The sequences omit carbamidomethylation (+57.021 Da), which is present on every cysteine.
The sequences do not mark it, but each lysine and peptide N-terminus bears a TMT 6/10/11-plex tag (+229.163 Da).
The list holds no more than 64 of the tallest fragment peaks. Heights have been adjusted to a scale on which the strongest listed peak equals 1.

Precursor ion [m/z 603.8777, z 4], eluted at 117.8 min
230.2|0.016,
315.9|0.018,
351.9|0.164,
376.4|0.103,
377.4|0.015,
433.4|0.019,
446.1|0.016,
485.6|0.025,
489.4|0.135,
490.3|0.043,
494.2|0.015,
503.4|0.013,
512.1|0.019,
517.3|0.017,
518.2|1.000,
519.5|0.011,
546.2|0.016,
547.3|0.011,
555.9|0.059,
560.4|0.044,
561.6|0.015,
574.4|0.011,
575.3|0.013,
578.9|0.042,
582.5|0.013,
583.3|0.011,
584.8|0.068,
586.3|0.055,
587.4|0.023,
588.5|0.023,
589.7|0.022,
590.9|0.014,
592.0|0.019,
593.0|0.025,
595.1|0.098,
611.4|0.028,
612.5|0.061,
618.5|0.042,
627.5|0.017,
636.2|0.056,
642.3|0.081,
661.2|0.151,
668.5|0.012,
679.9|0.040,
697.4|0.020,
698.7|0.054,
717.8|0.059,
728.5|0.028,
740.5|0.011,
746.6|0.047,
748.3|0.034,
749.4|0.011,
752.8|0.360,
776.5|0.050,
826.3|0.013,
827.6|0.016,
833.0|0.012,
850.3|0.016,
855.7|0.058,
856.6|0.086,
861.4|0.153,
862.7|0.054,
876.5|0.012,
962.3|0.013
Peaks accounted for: 351.9 b2++, 376.4 y1+, 377.4 y1+ M+1, 489.4 y2+, 490.3 y2+ M+1, 518.2 b7+++, 560.4 y3+, 561.6 y3+ M+1, 642.3 b11+++, 661.2 y4+, 748.3 y5+, 749.4 y5+ M+1, 776.5 b7++, 861.4 y6+
First choice: KDYLKTDISTALK (confidence 99%)
Molecular formula: C99[13C]16H194N20[15N]4O30
Theoretical neutral mass: 2411.4811 Da
Intensity explained: 53%
Cleavages seen: 7 of 12
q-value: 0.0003
Source protein: Neurofilament medium polypeptide (NEFM, P07197)
Taxon: Homo sapiens

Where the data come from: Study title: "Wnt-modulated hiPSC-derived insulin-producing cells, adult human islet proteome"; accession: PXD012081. This one is from Homo sapiens. Proteolytic enzyme: trypsin. The instrument in this experiment was Orbitrap Fusion; ions were fragmented by CID. Fragments were measured at unit resolution, so match them within 0.5 m/z.